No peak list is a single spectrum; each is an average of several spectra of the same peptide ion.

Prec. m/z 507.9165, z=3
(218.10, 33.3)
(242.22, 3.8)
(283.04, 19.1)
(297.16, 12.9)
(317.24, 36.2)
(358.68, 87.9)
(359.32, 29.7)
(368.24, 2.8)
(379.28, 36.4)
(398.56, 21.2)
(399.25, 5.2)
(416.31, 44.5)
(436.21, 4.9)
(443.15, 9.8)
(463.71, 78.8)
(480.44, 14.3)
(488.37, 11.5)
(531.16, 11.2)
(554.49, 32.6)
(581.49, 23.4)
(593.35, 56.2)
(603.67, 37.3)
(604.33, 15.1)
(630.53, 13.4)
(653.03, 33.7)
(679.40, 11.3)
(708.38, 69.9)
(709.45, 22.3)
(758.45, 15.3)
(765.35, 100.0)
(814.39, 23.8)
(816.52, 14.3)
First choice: KLGSGS(ph)FGDIYVAK - weak, 60%; else KLGS(ph)GSFGDIYVAK - weak, 40%
Same sequence; the site is what is uncertain.
From protein: Casein kinase I (CK1, Q8IHZ9) | Protein's organism: Plasmodium falciparum
Interpreted peaks under the best match: y2 = 218.10 | b2 = 242.22 | y3 = 317.24 | b8-H3PO4^2 = 358.68 | b4-H2O = 368.24 | b7^2 = 379.28 | b8-H2O^2 = 398.56 | b9-H3PO4^2 = 416.31 | b5 = 443.15 | y4 = 480.44 | b11-H3PO4^2 = 554.49 | y5 = 593.35 | b11^2 or b12-H3PO4^2 = 603.67 | b12^2 = 653.03 | b13-H2O^2 = 679.40 | y6 = 708.38 | y6 M+1 = 709.45 | y7 = 765.35 | b8 = 814.39

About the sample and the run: The sample is from Plasmodium falciparum. Precursor fragmentation: CID. Fragment tolerance: 0.5 m/z.